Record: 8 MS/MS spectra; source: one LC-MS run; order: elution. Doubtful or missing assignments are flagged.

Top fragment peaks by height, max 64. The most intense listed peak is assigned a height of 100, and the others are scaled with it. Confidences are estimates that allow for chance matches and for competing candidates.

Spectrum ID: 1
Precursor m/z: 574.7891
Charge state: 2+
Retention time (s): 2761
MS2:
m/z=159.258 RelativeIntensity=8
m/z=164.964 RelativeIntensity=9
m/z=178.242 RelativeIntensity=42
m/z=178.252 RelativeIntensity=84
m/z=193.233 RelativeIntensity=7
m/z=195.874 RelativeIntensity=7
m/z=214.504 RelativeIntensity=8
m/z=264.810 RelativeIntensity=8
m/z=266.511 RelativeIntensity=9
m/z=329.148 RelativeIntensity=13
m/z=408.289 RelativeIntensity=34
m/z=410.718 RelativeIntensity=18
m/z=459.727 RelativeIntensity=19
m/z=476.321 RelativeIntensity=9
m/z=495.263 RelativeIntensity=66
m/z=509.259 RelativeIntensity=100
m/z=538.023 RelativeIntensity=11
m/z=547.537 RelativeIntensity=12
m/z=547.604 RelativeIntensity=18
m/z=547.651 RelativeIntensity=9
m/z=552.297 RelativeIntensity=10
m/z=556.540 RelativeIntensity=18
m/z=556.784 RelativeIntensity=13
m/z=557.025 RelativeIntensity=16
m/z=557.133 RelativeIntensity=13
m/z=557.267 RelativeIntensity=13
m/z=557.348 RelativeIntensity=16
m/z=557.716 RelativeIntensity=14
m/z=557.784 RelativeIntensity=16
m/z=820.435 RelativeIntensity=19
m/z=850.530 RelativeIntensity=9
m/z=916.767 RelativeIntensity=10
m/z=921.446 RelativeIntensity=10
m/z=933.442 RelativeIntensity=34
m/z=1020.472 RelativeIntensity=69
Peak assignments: 329.148 [y_2], 557.267 [y_4], 933.442 [y_7], 1020.472 [y_8], 820.435 [b_7], 410.718 [b_7++]
Rank 1: KSGYRIDFY 0.80

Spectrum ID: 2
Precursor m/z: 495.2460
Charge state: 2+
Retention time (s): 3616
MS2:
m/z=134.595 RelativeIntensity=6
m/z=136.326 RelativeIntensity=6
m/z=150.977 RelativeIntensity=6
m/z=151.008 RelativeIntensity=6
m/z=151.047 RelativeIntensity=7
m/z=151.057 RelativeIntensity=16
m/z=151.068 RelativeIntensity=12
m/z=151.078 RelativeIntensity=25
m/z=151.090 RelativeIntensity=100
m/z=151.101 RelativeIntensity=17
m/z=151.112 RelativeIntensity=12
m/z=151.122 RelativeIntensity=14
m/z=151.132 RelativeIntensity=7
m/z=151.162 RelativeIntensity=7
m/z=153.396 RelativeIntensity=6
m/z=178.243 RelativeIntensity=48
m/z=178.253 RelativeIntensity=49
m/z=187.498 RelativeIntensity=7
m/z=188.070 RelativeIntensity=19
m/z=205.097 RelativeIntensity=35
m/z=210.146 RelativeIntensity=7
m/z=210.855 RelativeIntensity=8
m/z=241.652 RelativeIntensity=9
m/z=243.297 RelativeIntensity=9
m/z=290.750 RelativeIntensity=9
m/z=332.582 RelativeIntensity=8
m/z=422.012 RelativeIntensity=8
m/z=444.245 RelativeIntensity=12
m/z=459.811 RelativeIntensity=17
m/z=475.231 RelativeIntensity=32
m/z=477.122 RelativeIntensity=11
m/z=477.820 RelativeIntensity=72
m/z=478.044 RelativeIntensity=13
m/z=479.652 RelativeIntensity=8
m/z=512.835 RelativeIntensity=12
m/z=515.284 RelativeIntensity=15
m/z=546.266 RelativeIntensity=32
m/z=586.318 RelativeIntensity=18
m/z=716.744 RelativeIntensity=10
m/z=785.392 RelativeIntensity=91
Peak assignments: none
Rank 1: unknown

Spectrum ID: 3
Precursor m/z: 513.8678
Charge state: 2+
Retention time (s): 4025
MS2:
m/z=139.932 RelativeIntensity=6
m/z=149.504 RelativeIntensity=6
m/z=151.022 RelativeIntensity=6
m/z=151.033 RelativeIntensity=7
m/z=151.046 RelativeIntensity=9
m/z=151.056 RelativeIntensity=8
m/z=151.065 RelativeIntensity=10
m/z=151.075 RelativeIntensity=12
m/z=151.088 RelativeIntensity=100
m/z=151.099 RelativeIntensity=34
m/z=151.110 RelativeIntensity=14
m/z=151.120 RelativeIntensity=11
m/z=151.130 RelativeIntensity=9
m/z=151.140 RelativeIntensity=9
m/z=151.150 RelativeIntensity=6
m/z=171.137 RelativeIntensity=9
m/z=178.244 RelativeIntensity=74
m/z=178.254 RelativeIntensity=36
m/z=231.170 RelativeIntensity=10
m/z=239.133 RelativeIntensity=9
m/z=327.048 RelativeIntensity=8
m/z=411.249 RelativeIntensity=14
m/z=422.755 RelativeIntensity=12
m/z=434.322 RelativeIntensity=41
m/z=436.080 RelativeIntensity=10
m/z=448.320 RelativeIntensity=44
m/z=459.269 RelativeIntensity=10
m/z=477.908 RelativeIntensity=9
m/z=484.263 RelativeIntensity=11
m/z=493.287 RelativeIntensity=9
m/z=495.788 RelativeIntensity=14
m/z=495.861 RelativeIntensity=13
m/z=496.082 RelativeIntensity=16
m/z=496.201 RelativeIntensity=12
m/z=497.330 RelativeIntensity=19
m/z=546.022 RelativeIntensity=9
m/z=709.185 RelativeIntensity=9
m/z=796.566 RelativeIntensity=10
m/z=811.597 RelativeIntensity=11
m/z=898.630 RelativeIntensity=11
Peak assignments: 231.170 [y_2], 811.597 [y_7], 898.630 [y_8], 796.566 [b_7], 448.320 [b_8++]
Rank 1: KSLKILLVI 0.70

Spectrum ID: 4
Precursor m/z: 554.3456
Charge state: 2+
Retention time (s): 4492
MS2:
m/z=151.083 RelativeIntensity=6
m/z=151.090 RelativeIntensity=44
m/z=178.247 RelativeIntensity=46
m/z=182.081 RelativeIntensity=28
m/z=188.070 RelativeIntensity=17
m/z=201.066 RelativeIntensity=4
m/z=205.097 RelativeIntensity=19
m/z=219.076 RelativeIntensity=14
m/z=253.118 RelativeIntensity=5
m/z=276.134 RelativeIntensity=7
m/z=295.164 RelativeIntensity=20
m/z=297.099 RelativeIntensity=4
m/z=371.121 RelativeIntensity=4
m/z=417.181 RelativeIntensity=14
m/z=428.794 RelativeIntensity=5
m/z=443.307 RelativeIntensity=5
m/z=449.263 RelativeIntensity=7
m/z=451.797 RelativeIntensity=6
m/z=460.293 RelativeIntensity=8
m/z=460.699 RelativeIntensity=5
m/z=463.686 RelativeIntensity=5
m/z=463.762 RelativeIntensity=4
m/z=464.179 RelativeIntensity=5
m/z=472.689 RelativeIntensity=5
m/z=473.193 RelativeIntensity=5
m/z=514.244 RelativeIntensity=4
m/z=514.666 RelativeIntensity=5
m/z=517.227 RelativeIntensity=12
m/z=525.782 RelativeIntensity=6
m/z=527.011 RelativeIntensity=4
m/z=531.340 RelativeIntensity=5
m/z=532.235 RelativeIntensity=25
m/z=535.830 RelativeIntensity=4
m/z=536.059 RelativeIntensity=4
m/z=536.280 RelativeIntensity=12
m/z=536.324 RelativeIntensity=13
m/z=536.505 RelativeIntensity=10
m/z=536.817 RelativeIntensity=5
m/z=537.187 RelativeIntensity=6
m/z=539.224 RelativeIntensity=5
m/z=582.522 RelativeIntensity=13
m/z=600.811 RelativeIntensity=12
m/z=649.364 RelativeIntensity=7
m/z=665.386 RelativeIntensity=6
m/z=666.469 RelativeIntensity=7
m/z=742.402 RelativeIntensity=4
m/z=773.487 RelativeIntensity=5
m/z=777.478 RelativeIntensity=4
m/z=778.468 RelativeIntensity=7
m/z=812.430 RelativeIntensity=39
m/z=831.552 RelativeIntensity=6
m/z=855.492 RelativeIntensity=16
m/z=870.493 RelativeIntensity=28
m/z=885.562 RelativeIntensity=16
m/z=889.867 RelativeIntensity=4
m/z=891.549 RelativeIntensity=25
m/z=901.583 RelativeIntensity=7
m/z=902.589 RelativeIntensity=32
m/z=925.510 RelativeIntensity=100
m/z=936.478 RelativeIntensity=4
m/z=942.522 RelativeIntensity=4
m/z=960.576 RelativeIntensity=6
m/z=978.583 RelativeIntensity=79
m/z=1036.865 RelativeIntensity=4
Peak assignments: none
Rank 1: unidentified
Seems to contain ions of: VADLHLYLY/2 at m/z 553.80, with 182.081 [y_1], 295.164 [y_2], 536.280 [b_5], 649.364 [b_6], 812.430 [b_7], 925.510 [b_8], 936.478 [y_7]

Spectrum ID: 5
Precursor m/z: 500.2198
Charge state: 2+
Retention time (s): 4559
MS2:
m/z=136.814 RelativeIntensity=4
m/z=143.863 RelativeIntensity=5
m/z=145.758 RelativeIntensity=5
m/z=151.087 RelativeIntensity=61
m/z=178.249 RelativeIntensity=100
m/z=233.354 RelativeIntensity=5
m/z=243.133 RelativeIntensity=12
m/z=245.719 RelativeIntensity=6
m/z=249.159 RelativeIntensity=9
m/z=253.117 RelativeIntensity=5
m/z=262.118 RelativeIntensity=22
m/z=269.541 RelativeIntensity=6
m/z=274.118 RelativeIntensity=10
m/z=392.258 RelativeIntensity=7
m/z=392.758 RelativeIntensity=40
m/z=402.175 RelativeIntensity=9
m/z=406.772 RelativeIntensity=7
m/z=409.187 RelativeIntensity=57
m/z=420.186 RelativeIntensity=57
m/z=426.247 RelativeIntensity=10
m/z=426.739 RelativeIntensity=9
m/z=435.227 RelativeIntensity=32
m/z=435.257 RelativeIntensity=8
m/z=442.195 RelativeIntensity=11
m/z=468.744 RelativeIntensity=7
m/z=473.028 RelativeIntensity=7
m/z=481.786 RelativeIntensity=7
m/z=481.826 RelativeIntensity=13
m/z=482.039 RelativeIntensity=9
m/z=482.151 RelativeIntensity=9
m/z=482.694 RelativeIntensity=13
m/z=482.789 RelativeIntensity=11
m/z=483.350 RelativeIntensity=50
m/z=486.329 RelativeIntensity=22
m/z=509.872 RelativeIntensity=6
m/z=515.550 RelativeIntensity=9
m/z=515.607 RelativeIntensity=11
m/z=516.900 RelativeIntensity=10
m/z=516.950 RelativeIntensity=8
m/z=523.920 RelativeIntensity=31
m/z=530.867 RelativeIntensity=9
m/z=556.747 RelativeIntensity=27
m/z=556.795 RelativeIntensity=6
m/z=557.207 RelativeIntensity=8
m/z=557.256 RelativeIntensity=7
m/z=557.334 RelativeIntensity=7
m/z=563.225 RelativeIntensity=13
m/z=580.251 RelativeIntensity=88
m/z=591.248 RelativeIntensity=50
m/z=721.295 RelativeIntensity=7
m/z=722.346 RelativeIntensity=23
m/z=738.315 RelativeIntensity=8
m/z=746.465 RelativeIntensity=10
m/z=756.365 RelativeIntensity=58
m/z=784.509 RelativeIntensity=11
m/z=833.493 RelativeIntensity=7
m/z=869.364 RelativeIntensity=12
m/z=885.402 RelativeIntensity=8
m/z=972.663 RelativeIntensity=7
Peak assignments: 262.118 [y_2], 409.187 [y_3], 580.251 [y_5], 420.186 [b_4], 591.248 [b_6], 738.315 [b_7], 563.225 [y_5-NH3], 274.118 [b_3-H2O], 402.175 [b_4-H2O], 721.295 [b_7-NH3]
Rank 1: GSFQGNFGW 0.90
Backbone bonds with an ion: 3 of 8
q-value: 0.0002

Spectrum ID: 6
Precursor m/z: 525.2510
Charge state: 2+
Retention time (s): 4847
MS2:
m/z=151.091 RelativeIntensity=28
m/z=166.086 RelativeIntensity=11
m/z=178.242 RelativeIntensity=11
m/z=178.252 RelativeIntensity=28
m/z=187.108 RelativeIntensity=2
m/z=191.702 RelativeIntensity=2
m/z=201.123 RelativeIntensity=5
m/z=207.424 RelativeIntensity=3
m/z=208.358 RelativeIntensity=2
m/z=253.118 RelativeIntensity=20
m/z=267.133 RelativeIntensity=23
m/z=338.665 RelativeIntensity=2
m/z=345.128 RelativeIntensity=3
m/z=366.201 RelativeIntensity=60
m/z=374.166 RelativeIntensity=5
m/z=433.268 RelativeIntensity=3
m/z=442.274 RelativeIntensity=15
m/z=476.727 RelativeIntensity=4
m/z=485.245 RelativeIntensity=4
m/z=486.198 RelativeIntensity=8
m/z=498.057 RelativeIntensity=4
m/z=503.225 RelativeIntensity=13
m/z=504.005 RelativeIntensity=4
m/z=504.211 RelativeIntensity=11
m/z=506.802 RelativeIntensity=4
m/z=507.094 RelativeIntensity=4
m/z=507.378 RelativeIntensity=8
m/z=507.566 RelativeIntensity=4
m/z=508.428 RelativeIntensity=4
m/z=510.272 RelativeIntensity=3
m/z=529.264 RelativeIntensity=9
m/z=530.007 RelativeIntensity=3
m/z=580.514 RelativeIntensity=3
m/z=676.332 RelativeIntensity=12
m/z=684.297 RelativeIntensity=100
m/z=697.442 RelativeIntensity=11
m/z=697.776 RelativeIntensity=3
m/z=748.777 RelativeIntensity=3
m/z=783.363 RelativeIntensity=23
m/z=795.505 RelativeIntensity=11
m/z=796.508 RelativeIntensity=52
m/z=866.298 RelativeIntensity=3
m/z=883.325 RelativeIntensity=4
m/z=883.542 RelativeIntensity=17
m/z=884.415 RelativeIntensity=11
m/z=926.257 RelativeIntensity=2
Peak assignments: 166.086 [y_1], 267.133 [y_2], 366.201 [y_3], 529.264 [y_4], 676.332 [y_5], 374.166 [b_4], 684.297 [b_6], 783.363 [b_7], 884.415 [b_8], 503.225 [b_5-H2O], 504.211 [b_5-NH3], 201.123 [VT internal]
Rank 1: SSAQFYVTF 0.99
Backbone bonds with an ion: 5 of 8
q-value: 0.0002

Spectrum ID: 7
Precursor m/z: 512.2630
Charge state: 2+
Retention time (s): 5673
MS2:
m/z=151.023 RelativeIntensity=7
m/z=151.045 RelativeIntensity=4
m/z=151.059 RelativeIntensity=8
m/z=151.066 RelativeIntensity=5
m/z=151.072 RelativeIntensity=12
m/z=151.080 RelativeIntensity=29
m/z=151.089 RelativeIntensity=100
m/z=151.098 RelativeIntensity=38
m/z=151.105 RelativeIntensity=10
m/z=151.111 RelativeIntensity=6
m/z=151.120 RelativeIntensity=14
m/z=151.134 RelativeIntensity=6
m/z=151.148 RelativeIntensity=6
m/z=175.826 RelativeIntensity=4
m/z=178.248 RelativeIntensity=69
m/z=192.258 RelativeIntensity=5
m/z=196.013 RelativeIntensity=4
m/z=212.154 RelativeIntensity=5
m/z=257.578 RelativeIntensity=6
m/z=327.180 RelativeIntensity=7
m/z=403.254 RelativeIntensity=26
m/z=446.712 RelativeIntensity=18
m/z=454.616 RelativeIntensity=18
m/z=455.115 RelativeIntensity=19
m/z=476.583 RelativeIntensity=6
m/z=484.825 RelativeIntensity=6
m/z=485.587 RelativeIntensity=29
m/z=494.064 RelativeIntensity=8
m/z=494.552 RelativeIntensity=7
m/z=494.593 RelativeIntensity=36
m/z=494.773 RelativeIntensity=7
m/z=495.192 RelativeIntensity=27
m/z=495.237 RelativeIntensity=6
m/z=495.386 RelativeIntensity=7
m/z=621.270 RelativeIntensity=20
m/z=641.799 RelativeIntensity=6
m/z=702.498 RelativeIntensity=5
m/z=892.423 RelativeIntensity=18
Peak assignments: none
Rank 1: no confident match

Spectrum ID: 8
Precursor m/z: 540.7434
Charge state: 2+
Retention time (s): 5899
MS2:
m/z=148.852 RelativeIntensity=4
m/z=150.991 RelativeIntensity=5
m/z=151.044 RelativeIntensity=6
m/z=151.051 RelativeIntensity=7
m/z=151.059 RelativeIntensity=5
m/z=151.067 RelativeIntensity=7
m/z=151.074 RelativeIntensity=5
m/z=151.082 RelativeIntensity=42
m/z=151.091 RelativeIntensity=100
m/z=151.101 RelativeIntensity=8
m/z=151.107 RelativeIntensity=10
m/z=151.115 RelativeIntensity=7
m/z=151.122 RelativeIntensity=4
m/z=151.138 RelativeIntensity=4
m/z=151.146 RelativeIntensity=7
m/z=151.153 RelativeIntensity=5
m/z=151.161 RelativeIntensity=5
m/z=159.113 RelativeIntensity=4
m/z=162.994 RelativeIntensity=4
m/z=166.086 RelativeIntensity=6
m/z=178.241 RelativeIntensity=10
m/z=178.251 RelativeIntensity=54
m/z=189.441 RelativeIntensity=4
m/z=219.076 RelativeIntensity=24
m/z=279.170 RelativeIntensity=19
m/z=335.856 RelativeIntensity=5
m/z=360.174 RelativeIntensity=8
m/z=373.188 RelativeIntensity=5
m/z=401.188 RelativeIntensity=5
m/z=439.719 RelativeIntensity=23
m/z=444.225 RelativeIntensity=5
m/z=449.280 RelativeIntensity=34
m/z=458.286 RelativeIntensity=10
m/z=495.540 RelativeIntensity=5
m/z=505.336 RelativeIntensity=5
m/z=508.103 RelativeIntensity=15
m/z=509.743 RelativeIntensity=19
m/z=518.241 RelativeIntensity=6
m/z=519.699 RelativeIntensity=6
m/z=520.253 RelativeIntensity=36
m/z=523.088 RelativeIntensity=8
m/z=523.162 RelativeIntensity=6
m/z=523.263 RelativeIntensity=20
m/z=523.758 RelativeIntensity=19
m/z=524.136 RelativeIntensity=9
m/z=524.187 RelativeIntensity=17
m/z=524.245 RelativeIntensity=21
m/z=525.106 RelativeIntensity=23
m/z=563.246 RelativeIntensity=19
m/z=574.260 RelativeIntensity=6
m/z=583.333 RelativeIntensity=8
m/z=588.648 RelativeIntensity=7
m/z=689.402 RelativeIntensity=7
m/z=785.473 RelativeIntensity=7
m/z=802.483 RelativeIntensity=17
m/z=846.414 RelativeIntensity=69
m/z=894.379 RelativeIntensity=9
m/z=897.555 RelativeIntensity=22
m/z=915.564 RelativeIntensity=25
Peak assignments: none
Rank 1: unidentified

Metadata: The sample was obtained from Homo sapiens. Immunopeptidome study searching for HLA class I ligands derived from upstream open reading frames (uORFs) in malignant and benign tissues to find tumor-associated antigens. This deposit holds only benign CD34-enriched hematopoietic progenitor cells from five donors, each measured in 3 to 5 technical replicate injections. Sample details: material: CD34-enriched hematopoietic progenitor cells from mobilized blood; clinical group: benign (no hematological malignancy); extract: HLA class I peptides (W6/32 immunoaffinity); method: nano-LC-MS/MS, Orbitrap Fusion Lumos, CID, positive. Which protease was used? None; the peptides were measured undigested. Fragment ions were generated by CID.